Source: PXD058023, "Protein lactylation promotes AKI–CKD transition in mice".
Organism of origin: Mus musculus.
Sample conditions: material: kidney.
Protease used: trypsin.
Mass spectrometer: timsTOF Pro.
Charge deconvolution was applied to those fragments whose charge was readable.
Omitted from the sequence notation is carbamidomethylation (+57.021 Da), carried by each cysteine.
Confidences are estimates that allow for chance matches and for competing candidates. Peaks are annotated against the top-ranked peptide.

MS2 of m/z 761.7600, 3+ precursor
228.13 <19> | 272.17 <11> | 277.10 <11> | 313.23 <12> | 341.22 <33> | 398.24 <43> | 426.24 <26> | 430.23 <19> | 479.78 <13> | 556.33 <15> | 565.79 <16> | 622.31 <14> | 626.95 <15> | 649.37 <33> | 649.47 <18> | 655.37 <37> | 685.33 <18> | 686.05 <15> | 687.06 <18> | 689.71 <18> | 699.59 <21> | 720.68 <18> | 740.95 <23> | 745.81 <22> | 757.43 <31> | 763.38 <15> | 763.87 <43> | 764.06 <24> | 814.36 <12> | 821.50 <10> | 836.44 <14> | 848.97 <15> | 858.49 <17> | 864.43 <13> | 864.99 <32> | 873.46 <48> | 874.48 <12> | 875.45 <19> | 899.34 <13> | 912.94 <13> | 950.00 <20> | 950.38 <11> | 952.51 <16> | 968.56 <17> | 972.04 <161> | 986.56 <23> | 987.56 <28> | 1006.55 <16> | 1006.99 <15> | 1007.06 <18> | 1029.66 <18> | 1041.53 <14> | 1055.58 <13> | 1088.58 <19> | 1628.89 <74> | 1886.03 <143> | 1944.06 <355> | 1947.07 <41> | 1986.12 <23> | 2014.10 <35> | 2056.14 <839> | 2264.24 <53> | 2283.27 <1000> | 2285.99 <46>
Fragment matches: 272.17: y2, 873.46: y6, 986.56: y7, 1628.89: y12, 1886.03: y15, 972.04: y16 2+, 2056.14: y17, 686.05: y17 3+, 228.13: b2, 341.22: b3, 398.24: b4, 655.37: b7, 479.78: b9 2+, 649.37: b12 2+, 950.00: b16 2+, 1006.55: b17 2+, 313.23: a3, 2283.27: parent, 987.56: y7 isotope
Best match: NILGGTVFREPIICK[+86.0368]NIPR (confidence 0.65)
Measured neutral mass: 2282.258 Da